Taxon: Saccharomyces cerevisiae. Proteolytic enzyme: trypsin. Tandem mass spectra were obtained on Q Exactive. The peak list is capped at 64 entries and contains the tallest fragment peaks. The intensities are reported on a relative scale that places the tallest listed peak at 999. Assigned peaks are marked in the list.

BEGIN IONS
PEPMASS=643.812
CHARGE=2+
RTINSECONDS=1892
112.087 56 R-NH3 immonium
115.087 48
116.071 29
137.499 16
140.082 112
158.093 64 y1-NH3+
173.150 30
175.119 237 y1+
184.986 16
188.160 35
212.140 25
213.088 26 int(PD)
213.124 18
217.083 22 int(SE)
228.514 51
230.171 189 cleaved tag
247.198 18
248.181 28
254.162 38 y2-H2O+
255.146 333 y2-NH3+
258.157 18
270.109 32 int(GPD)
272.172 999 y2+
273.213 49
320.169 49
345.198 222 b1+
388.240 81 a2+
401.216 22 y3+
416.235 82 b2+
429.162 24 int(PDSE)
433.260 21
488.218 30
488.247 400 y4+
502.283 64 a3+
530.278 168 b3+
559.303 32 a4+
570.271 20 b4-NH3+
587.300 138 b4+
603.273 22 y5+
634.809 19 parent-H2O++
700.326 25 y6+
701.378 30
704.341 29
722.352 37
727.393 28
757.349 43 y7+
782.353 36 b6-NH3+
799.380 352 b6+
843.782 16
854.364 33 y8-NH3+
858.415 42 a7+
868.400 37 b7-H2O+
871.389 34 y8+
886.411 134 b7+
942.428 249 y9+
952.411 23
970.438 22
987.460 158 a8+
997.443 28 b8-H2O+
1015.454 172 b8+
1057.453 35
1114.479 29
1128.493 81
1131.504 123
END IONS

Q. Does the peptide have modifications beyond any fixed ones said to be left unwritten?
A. Yes, it bears a TMT 6/10/11-plex tag on the N-terminus.

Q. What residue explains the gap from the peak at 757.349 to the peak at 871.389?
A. The difference is 114.040, which corresponds to asparagine (N), residue mass 114.043.

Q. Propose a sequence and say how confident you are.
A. [+229.1629]-DANGPDSEPR
Confidence: almost certain, 99%

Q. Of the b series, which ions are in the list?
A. b1, b2, b3, b4, b6, b7 and b8.